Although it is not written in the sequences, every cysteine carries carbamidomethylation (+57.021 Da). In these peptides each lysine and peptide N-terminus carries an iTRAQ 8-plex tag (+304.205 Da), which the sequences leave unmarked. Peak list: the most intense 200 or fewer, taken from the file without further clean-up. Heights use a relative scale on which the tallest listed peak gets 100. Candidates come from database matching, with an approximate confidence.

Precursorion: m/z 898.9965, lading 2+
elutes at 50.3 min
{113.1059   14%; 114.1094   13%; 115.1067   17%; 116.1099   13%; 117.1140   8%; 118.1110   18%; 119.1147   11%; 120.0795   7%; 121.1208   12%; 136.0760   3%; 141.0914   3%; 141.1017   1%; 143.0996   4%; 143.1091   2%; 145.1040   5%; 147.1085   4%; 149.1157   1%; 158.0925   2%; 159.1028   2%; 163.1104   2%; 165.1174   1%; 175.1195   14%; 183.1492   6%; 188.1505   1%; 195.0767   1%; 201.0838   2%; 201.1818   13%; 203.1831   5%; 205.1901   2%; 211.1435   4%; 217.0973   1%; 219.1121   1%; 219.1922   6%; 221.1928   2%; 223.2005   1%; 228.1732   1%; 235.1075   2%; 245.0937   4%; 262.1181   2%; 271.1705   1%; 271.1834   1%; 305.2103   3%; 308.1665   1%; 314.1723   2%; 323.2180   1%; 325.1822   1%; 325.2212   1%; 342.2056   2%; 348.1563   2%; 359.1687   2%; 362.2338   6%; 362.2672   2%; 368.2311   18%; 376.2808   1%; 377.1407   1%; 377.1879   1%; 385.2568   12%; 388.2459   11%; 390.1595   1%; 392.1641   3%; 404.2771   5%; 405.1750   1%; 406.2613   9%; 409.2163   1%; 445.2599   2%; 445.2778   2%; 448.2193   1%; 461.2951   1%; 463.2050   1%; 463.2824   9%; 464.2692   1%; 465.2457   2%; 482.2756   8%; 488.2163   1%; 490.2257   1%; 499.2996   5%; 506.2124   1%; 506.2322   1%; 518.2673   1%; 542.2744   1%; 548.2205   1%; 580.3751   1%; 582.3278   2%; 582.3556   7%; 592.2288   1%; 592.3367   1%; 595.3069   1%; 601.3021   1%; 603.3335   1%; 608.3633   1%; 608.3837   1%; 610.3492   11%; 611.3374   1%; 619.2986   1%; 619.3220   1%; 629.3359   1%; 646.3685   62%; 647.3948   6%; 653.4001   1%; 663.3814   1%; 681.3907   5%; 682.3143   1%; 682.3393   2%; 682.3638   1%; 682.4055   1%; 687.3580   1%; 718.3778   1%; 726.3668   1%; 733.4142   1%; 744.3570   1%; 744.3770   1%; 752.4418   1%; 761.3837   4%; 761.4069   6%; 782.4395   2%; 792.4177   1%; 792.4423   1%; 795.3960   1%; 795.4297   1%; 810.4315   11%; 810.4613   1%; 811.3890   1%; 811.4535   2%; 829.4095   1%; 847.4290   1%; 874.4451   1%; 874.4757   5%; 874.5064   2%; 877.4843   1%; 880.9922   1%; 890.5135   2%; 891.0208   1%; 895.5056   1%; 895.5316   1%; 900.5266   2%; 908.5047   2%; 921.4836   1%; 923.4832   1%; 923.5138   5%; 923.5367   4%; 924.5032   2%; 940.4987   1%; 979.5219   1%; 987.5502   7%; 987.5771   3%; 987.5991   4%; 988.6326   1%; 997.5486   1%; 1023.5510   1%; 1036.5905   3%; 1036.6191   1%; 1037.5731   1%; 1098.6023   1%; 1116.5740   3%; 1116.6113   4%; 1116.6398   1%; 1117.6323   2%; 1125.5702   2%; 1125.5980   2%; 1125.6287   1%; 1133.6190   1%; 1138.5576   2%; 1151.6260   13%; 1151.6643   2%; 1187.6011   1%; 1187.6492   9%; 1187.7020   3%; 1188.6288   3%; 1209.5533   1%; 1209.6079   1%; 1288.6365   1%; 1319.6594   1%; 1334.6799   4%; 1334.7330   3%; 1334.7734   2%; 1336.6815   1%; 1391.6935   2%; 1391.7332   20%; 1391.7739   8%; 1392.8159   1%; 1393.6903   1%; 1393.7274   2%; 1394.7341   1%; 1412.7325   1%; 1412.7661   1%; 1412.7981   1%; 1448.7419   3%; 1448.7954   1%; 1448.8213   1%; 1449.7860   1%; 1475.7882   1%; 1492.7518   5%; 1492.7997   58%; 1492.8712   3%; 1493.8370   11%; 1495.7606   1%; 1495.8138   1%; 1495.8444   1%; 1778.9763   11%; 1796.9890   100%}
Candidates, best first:
- TGFAELIDFNPIR (99%)
Modified residues: only the fixed ones
Molecular formula: C76[13C]7H129N20[15N]O23
Calculated monoisotopic mass: 1795.9775 Da
Error: +0.5 ppm
Explained intensity: 57%
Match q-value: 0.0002
Order not shown by the fragments: P11-I12
Fragment annotation: 1796.9890 precursor | 646.3685 y5 | 1391.7332 y12 | 368.2311 y3-NH3 | 118.1110 tag reporter | 115.1067 tag reporter | 113.1059 tag reporter | 175.1195 y1 | 116.1099 tag reporter | 114.1094 tag reporter | 1151.6260 b8 | 385.2568 y3 | 121.1208 tag reporter | 810.4315 b5 | 119.1147 tag reporter | 610.3492 b3 | 1187.6492 y10 | 406.2613 b1 | 463.2824 b2 | 482.2756 y4-NH3 | 117.1140 tag reporter | 987.5502 y8 | 582.3556 a3 | 1492.7518 b11-NH3 | 923.5138 b6 | 681.3907 b4 | 874.4757 y7 | 499.2996 y4 | 761.3837 y6 | 1116.6113 y9 | 1334.7330 y11 | 305.2103 intact tag | 1036.5905 b7 | 158.0925 y1-NH3 | 348.1563 int(FAE) | 445.2778 b2-H2O | 342.2056 int(LID) | 782.4395 a5 | 314.1723 int(AEL) | 1412.7325 b10 | 1098.6023 y9-H2O | 744.3770 y6-NH3 | 1133.6190 b8-H2O | 592.3367 b3-H2O | 792.4177 b5-H2O | 687.3580 y12-H2O++ | 405.1750 int(GFAE) | 663.3814 b4-H2O | 629.3359 y5-NH3

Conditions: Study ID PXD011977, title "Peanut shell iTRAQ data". organism=Arachis hypogaea. Enzyme: trypsin. The instrument in this experiment was TripleTOF 5600.